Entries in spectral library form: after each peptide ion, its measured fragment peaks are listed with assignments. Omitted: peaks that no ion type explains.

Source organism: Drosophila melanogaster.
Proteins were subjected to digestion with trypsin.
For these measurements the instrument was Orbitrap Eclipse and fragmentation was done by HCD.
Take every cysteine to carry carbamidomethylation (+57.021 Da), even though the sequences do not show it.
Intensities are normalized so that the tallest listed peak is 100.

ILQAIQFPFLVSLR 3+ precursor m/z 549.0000
175.119:36.77 y1
199.180:36.87 a2
227.175:23.72 b2
313.187:22.62 LQA internal
358.213:13.34 PFL internal
375.236:20.98 y3
416.258:20.39 y7^2+
426.271:30.15 b4
474.304:44.09 y4
539.354:16.38 b5
587.388:65.58 y5
734.455:40.01 y6
831.507:100.00 y7
978.579:20.36 y8
Chance of being right: 0.99